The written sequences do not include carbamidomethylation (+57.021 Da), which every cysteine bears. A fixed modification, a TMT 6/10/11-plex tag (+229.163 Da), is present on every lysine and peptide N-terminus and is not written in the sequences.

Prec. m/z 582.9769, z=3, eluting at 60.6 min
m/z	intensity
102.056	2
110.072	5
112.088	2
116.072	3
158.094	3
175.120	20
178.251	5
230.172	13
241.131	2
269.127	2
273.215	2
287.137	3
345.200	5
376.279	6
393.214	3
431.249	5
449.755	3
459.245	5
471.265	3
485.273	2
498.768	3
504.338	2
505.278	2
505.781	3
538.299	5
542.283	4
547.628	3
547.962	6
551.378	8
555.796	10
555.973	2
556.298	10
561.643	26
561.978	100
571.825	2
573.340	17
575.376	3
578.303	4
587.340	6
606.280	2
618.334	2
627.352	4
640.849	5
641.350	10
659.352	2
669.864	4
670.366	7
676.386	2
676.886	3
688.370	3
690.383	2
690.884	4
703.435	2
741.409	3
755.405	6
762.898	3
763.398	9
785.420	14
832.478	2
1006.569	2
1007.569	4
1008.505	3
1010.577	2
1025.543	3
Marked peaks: 175.12 (y1); 573.34 (y5); 688.37 (y6); 785.42 (y7); 393.21 (y7++); 471.27 (y8++); 345.20 (b1); 459.25 (b2); 606.28 (b3); 158.09 (y1-NH3); 287.14 (y2-NH3); 1025.54 (y9-NH3); 542.28 (b3-CH4SO); 641.35 (b4-CH4SO); 431.25 (a2); 561.64 (parent-CH4SO+++); 112.09 (immonium R-NH3); 230.17 (intact tag)
Possible identities:
- DNM(ox)VTRPDGLVQ(deam)R | 99%
Modifications: oxidation on M3 and deamidation on Q12
Precursor mass error: +8.9 ppm
Cleavages seen: 8 of 12
From protein: Protein translocase subunit SecA (secA, Q24MT3)
Position in protein: 186-198
Taxon: Desulfitobacterium hafniense

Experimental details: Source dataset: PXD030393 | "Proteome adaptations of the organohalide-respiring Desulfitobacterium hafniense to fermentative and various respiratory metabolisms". Sample origin: Desulfitobacterium hafniense DCB-2. Recorded for this sample: strain: DCB-2; material: cells; extract: OFF-Gel peptide fraction; fraction: 02. The peptides come from proteins digested with trypsin. Instrument: Orbitrap Fusion Lumos (fragmentation by HCD).